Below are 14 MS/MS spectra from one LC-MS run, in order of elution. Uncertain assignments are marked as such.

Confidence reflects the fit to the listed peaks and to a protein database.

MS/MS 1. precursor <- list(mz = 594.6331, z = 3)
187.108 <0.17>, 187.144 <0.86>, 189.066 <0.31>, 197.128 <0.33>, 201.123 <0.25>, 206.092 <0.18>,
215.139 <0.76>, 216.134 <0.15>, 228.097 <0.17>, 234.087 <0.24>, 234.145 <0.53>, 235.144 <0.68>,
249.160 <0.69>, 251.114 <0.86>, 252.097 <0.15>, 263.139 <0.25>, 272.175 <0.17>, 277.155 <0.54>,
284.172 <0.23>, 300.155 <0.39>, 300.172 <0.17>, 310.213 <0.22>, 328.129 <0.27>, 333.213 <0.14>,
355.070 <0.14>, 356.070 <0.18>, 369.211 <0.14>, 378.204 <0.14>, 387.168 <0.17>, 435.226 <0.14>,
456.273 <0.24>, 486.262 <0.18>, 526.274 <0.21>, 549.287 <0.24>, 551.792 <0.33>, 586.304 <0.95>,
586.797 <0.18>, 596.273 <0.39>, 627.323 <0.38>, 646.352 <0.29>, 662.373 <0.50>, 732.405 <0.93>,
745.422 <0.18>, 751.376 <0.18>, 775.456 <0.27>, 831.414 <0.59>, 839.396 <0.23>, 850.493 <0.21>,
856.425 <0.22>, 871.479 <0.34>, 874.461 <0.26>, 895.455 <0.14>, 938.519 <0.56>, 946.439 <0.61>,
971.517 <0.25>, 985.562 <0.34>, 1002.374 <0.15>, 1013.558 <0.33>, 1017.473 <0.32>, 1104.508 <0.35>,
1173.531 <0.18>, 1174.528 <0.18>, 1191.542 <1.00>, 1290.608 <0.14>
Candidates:
* LTIYVSSADGFTNQHK as its M+1 isotope | 99%
Assigned peaks:
187.144,a2
197.128,b2-H2O
215.139,b2
284.172,y2
310.213,b3-H2O
378.204,internal TIY
526.274,y4
596.273,y11++
627.323,y5
831.414,y7
946.439,y8
1017.473,y9
1104.508,y10
1173.531,y11-H2O
1174.528,y11-H2O M+1
1191.542,y11
1290.608,y12

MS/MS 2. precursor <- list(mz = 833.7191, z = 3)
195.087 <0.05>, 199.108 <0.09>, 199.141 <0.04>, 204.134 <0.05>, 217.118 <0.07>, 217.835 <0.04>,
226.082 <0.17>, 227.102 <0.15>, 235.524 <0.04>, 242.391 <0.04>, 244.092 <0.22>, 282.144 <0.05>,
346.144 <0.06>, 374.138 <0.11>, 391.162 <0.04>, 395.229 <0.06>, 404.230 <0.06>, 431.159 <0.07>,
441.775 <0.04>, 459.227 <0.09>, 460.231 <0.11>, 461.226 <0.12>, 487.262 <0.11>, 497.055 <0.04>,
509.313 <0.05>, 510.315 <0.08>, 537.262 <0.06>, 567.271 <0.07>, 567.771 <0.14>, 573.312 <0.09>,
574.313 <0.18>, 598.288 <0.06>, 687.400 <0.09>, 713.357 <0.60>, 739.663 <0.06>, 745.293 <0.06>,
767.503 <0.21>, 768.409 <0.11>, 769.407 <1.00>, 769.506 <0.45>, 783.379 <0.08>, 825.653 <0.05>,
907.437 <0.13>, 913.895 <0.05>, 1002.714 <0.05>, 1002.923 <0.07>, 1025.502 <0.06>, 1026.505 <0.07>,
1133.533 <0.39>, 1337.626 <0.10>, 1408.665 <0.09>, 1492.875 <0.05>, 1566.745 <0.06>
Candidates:
* ENFPEM[+15.9949]GIGVAGFPEGHPETPNR as its M+1 isotope | 90%
Assigned peaks:
226.082,b2-H2O
244.092,b2
374.138,b3-NH3
391.162,b3
431.159,internal PEM[+15.9949]G
487.262,y4
567.271,y10++
567.771,y10++ M+1
598.288,y5-H2O
713.357,y6
907.437,y8
1133.533,y10
1337.626,y12
1408.665,y13

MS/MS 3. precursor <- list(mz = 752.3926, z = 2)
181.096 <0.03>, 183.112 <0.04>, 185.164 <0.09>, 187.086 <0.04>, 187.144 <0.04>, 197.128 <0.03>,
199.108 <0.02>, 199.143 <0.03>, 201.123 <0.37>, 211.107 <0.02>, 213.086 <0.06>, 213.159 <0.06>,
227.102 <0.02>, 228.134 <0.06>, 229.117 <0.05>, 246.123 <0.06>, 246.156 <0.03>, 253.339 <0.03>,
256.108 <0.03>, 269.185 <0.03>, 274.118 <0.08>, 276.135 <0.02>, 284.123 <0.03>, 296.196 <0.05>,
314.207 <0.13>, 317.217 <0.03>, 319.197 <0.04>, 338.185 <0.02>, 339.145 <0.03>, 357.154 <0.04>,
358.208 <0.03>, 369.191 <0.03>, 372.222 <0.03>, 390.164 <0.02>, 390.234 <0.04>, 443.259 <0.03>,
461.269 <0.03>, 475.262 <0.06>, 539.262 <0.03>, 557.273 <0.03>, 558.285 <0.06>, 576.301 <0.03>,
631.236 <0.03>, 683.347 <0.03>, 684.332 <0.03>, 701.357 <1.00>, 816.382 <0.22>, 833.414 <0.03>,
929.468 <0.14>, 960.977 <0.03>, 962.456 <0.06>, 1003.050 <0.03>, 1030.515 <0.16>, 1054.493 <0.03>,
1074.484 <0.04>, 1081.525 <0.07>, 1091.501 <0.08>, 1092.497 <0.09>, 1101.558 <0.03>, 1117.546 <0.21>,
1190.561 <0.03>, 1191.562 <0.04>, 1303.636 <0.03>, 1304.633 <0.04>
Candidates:
* TVLVEEFQD[-18.0106]AATAK | 80%
* something unlisted | 20%
Assigned peaks:
183.112,b2-H2O
201.123,b2
296.196,b3-H2O
314.207,b3
319.197,y3
372.222,y4-H2O
390.234,y4
443.259,y5-H2O
461.269,y5
558.285,y6
816.382,y8-NH3
833.414,y8
929.468,b8-NH3
962.456,y9
1091.501,y10
1092.497,y10 M+1
1190.561,y11
1191.562,y11 M+1

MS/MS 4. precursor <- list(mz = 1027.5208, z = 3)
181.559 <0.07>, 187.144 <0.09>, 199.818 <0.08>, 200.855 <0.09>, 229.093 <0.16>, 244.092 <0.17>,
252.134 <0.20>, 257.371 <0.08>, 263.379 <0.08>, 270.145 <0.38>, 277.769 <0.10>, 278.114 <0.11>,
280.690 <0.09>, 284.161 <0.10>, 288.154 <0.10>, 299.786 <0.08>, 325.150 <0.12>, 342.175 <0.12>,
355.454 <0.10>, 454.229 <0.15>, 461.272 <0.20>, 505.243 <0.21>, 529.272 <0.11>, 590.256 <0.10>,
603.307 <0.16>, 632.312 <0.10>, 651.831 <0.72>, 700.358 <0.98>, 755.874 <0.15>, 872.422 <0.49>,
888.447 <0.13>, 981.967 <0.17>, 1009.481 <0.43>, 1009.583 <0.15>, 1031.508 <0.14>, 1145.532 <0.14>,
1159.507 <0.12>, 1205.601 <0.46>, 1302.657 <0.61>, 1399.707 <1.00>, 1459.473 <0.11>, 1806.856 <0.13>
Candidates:
* VSTLYNNLIVGVYDEPPPVHGGQTPQER as its M+1 isotope | 85%
* something unlisted | 15%
Assigned peaks:
229.093,internal NN
270.145,b3-H2O
278.114,internal YN
288.154,b3
342.175,internal NNL
505.243,y9++
529.272,y4
603.307,y11++
651.831,y12++
700.358,y13++
755.874,y14-H2O++
872.422,y8
888.447,b8-NH3
981.967,y18++
1009.481,y9
1031.508,y19++
1205.601,y11
1302.657,y12
1399.707,y13

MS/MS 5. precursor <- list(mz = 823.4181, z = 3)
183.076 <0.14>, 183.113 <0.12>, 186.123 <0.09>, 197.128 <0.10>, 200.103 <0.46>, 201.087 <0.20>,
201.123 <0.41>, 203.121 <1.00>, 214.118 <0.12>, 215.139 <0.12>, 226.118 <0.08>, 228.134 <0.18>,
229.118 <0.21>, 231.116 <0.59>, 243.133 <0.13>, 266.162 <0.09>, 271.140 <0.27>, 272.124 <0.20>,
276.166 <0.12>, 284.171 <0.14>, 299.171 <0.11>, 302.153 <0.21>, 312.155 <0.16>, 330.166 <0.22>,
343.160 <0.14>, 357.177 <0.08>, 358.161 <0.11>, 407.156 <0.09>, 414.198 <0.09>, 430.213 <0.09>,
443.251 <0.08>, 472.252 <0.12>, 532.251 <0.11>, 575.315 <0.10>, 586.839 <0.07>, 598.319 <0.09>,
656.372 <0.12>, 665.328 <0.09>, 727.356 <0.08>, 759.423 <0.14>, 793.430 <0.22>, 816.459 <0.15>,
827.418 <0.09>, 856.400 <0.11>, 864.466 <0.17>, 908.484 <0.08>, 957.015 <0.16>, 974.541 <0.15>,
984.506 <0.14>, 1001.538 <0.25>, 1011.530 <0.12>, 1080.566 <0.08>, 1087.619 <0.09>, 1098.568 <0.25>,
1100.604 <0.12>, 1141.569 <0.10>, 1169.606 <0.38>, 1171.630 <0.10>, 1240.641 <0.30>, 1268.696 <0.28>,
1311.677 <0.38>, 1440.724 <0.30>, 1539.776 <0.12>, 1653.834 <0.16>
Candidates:
* MVAQAAELNVEAAASFAHAISTHK as its M+1 isotope | 99%
Assigned peaks:
183.076,internal AE-H2O
183.113,internal IS-H2O
186.123,internal NV-CO
200.103,internal AQ
201.087,internal AE
201.123,internal IS
203.121,a2
214.118,internal NV
215.139,internal EL-CO
228.134,internal LN
229.118,internal VE
231.116,b2
243.133,internal EL
266.162,y2-H2O
271.140,internal AQA
272.124,internal AAE
284.171,y2
299.171,internal VAQ
302.153,b3
343.160,internal NVE
357.177,internal ELN
414.198,internal NVEA
430.213,b4
472.252,y4
656.372,y6
793.430,y7
827.418,y16++
864.466,y8
1011.530,y9
1080.566,y10-H2O
1098.568,y10
1169.606,y11
1240.641,y12
1311.677,y13
1440.724,y14
1539.776,y15
1653.834,y16

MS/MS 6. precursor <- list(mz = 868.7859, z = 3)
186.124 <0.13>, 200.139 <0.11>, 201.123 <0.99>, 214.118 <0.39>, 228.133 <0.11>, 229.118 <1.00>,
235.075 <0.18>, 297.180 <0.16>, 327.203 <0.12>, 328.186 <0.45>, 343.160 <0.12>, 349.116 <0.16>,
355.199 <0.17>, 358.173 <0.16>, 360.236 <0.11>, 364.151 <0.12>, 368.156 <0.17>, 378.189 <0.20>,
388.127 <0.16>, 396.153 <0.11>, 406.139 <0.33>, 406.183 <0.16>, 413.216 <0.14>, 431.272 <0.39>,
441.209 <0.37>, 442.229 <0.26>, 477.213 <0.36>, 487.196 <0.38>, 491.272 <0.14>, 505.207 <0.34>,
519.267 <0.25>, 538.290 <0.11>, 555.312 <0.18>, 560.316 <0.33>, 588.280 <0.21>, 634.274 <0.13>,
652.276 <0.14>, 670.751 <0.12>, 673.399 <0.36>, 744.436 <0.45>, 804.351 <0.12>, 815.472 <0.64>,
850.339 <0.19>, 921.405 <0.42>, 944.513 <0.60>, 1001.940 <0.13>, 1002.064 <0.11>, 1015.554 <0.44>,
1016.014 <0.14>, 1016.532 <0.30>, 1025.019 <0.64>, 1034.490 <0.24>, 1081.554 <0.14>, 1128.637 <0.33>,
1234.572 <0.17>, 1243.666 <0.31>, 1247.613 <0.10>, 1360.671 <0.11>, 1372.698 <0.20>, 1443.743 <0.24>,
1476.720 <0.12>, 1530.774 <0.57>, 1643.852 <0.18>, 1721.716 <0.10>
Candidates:
* DLVNLPGNHLSAEDLAEAAIEAGKR as its M+1 isotope | 99%
Assigned peaks:
186.124,internal GK
200.139,internal NL-CO
201.123,a2
214.118,internal VN
228.133,internal NL
229.118,b2
327.203,internal LVN
328.186,b3
343.160,internal AEAA
360.236,y3
406.183,internal PGNH
431.272,y4
442.229,b4
519.267,internal PGNHL
538.290,b5-NH3
555.312,b5
560.316,y5
673.399,y6
744.436,y7
815.472,y8
944.513,y9
1015.554,y10
1016.014,y20-H2O++
1025.019,y20++
1081.554,y21++
1128.637,y11
1243.666,y12
1372.698,y13
1443.743,y14
1530.774,y15
1643.852,y16

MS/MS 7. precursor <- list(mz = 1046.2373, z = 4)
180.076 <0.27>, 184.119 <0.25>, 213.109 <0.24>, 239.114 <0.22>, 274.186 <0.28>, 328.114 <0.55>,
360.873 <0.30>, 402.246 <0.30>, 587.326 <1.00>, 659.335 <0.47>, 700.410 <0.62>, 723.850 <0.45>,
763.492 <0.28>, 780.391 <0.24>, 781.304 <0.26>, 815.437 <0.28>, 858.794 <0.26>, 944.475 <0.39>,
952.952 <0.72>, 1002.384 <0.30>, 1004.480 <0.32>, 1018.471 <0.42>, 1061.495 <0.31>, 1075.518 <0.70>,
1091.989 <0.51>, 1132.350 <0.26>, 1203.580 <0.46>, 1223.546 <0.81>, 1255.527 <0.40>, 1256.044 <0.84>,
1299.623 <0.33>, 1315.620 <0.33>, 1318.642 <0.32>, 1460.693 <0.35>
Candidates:
* GRELIAENRYDEISEEMM[+15.9949]PDDVLQQQMEDLGQQVR as its M+1 isotope | 85%
* something unlisted | 15%
Assigned peaks:
274.186,y2
328.114,internal PDD
402.246,y3
587.326,y5
659.335,b11++
700.410,y6
723.850,b12++
780.391,b13++
815.437,y7
944.475,y8
952.952,b16++
1018.471,b17++
1075.518,y9
1091.989,b18++
1203.580,y10
1255.527,b21++
1299.623,b11-H2O

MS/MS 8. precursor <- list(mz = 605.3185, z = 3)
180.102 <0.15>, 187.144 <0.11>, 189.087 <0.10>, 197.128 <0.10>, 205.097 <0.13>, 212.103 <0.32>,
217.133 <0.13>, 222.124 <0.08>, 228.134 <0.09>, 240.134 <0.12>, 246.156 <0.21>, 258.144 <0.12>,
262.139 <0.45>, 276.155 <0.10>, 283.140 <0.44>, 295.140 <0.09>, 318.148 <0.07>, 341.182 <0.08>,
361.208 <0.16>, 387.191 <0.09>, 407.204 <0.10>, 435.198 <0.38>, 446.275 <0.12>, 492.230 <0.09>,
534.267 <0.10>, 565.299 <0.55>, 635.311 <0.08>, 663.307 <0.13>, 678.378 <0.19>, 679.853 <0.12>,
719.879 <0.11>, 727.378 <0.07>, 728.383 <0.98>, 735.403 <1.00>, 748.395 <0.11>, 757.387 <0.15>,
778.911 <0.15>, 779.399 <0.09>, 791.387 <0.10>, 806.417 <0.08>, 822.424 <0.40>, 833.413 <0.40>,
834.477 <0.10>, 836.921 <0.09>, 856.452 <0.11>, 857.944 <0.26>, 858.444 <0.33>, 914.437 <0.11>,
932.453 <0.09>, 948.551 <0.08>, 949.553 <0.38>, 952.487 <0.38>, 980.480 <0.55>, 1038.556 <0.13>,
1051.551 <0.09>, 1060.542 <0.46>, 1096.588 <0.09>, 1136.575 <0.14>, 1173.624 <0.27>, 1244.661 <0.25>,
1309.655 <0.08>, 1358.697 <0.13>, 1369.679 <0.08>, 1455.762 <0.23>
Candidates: unknown

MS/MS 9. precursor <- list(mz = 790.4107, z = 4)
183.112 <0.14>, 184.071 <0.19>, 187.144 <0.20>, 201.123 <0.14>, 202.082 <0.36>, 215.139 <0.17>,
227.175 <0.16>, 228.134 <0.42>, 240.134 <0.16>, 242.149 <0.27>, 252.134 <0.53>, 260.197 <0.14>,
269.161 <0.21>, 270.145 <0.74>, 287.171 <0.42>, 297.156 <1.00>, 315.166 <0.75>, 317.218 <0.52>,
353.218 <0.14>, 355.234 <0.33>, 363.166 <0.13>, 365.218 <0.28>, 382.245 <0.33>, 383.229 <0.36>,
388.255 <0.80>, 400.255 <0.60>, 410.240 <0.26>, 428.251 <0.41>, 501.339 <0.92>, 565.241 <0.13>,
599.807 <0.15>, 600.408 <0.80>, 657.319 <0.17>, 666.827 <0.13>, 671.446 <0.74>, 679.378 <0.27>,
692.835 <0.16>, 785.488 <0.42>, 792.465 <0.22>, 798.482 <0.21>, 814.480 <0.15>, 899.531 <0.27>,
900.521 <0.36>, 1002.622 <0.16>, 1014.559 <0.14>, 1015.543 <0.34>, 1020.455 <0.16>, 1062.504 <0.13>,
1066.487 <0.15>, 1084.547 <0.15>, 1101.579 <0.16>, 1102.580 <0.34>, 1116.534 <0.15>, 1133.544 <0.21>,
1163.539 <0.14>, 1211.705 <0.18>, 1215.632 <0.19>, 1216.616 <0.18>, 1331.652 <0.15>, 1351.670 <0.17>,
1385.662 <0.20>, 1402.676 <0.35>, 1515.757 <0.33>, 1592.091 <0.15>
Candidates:
* LGGSLPATLYAQYAHNTALNSDNNAVLAGLK as its M+1 isotope | 35%
* LGGSLPATLYAQYAHNTALNSDN[+0.9840]NAVLAGLK | 25%
* LGGSLPATLYAQYAHN[+0.9840]TALNSDNNAVLAGLK | 10%
* LGGSLPATLYAQYAHNTALN[+0.9840]SDNNAVLAGLK | 10%
* something unlisted | 20%
A deamidated peptide is hard to tell from a heavier isotope of the unmodified one.
Assigned peaks, taking the likeliest candidate:
183.112,internal SL-H2O
184.071,internal NS-H2O
187.144,internal TL-CO
201.123,internal SL
202.082,internal NS
215.139,internal TL
228.134,b3
242.149,internal LAG
252.134,internal PAT-H2O
260.197,y2
270.145,internal PAT
287.171,a4
297.156,b4-H2O
315.166,b4
317.218,y3
355.234,internal AVLA
363.166,internal YAQ
383.229,internal LPAT
388.255,y4
400.255,a5
410.240,b5-H2O
428.251,b5
501.339,y5
599.807,y12-NH3++
600.408,y6
671.446,y7
679.378,b8-H2O
785.488,y8
792.465,b9-H2O
899.531,y9
1014.559,y10
1215.632,y12

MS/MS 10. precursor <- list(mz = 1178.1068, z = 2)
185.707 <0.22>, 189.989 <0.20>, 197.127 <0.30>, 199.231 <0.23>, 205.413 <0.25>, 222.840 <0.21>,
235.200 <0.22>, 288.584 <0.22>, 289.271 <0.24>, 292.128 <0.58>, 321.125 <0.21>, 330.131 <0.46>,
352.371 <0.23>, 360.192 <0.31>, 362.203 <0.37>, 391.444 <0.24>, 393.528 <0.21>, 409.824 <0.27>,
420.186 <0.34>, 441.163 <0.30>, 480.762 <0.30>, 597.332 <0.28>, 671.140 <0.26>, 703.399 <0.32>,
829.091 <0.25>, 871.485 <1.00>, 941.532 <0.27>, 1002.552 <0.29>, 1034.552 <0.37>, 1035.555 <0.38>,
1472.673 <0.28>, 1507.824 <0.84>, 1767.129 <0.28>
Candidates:
* YQQVDDVPVYIYPADLLSQK as its M+1 isotope | 90%
Assigned peaks:
292.128,b2
330.131,internal VDD
360.192,internal PVY
362.203,y3
420.186,b3
703.399,y6
871.485,y8
1034.552,y9
1035.555,y9 M+1

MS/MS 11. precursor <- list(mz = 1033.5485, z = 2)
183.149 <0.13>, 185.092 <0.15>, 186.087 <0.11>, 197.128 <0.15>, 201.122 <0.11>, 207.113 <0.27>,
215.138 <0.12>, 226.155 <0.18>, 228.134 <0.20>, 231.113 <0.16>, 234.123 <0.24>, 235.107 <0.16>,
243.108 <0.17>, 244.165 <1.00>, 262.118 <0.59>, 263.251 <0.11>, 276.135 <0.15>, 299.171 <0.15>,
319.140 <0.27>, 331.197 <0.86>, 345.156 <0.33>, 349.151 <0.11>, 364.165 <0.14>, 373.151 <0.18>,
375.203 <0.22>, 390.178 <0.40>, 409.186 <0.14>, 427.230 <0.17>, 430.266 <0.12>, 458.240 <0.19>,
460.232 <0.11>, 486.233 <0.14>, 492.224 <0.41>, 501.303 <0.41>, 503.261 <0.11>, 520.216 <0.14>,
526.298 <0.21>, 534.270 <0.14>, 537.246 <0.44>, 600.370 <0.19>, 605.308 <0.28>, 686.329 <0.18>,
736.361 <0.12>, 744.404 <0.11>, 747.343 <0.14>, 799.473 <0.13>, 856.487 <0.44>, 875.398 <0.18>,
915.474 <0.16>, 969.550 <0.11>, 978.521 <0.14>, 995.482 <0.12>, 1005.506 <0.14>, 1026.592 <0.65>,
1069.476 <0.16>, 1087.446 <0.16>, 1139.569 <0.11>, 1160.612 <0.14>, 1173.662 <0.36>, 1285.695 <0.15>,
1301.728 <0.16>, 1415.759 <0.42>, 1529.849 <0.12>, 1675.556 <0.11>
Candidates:
* AGFNFLNQFGLGAQVAVSPK as its M+1 isotope | 99%
Assigned peaks:
185.092,internal SP
226.155,y2-H2O
228.134,internal LN
234.123,internal FN-CO
243.108,internal NQ
244.165,y2
262.118,internal FN
276.135,b3
299.171,internal AQV
319.140,internal GFN
331.197,y3
373.151,b4-NH3
375.203,internal NFL
390.178,b4
409.186,internal FNF
430.266,y4
501.303,y5
503.261,internal FLNQ
520.216,b5-NH3
537.246,b5
600.370,y6
747.343,b7-NH3
799.473,y8
856.487,y9
875.398,b8-NH3
1026.592,y11
1173.662,y12
1301.728,y13
1415.759,y14

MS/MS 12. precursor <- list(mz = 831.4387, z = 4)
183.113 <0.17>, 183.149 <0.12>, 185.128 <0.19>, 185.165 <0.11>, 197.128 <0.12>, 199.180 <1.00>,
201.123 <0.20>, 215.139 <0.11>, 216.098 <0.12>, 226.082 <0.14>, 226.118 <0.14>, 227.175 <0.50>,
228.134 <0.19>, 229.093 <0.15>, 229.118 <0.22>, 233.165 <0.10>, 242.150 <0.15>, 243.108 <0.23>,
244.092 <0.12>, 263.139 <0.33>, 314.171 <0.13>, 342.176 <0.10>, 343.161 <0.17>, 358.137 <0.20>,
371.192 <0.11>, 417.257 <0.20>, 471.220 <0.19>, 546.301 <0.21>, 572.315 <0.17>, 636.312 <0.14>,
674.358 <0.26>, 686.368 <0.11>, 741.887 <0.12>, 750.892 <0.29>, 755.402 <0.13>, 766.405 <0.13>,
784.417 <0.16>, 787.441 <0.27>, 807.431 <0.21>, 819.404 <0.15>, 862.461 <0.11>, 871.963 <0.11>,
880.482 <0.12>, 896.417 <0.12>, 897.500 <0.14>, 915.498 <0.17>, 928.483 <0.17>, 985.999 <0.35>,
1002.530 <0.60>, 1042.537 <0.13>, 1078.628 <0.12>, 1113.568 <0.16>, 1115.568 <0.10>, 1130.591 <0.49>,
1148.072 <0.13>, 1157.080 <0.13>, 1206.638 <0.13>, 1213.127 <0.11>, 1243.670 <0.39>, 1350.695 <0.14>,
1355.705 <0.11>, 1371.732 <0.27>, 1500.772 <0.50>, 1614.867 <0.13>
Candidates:
* LIVENQSLLNNLDNQIEQLQSQLQENRK as its M+1 isotope | 70%
* LIVENQSLLNN[+0.9840]LDNQIEQLQSQLQENRK | 15%
* LIVENQSLLN[+0.9840]NLDNQIEQLQSQLQENRK | 15%
A deamidated peptide is hard to tell from a heavier isotope of the unmodified one.
Assigned peaks, taking the likeliest candidate:
183.113,internal SL-H2O
199.180,a2
201.123,internal SL
216.098,internal QS
226.082,internal EN-H2O
227.175,b2
228.134,internal LN
229.093,internal NN
229.118,internal VE
242.150,internal QI
243.108,internal NQ
244.092,internal EN
342.176,internal LNN
343.161,internal VEN
358.137,internal DNQ
371.192,internal QIE
417.257,y3
471.220,internal VENQ
546.301,y4
674.358,y5
686.368,y11++
741.887,y12-H2O++
750.892,y12++
766.405,b7-H2O
784.417,b7
787.441,y6
807.431,y13++
862.461,y14-H2O++
880.482,b8-NH3
897.500,b8
915.498,y7
928.483,y15++
985.999,y16++
1002.530,y8
1042.537,y17++
1113.568,y9-NH3
1130.591,y9
1148.072,y19-NH3++
1213.127,y20++
1243.670,y10
1371.732,y11
1500.772,y12

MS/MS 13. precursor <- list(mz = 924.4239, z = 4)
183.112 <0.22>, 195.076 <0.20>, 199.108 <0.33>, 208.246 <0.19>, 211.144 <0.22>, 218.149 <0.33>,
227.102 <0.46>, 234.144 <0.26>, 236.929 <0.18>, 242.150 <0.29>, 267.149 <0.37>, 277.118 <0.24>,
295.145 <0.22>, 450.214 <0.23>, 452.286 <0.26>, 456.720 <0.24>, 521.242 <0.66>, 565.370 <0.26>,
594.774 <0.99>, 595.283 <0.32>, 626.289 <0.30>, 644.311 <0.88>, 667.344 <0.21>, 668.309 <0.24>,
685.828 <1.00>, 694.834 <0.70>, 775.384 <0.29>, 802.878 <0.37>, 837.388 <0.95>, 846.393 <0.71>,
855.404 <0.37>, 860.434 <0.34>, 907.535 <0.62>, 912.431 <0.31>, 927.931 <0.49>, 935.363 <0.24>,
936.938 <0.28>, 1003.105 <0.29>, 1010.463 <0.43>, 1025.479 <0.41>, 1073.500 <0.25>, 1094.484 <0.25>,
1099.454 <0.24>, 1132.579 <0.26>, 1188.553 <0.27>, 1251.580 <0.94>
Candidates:
* ERVNFEHEFVTFSSYFFFEPESYEEEAVAK as its M+1 isotope | 90%
Assigned peaks:
199.108,internal EP-CO
218.149,y2
227.102,internal EP
242.150,internal AVA
267.149,internal FF-CO
277.118,internal FE
295.145,internal FF
456.720,b7++
521.242,b8++
594.774,b9++
626.289,y11++
644.311,b10++
685.828,b11-H2O++
694.834,b11++
775.384,b6
802.878,b13-H2O++
846.393,b14-H2O++
855.404,b14++
912.431,b7
927.931,b15-H2O++
936.938,b15++
1010.463,b16++
1025.479,y9
1188.553,b9
1251.580,y11

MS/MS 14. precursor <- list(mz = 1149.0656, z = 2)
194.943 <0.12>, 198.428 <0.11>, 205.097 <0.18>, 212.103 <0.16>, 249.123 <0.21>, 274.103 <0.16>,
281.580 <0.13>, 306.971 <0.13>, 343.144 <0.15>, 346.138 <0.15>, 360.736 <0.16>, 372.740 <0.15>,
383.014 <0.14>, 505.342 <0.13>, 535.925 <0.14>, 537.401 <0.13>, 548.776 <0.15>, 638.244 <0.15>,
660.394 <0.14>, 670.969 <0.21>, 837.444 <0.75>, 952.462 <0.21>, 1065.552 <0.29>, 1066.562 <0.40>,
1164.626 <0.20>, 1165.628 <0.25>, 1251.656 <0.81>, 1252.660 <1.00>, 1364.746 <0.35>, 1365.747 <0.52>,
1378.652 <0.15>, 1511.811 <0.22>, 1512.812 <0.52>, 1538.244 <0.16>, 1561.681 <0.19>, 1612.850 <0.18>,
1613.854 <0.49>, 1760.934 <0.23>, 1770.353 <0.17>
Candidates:
* FGESDFTFLSVLDSYALLDR as its M+2 isotope | 90%
Assigned peaks:
205.097,b2
274.103,internal GES
837.444,y7
952.462,y8
1065.552,y9
1066.562,y9 M+1
1164.626,y10
1165.628,y10 M+1
1251.656,y11
1252.660,y11 M+1
1364.746,y12
1365.747,y12 M+1
1511.811,y13
1512.812,y13 M+1
1612.850,y14
1613.854,y14 M+1

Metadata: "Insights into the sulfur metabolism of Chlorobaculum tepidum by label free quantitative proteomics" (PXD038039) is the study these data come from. Derived from Chlorobaculum tepidum TLS. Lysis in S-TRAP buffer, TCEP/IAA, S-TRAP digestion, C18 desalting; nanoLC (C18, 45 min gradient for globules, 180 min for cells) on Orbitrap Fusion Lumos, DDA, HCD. Recorded for this sample: material: whole cell lysate; time: 20 hours post incubation. Digest: trypsin. For these spectra the fragmentation method was HCD.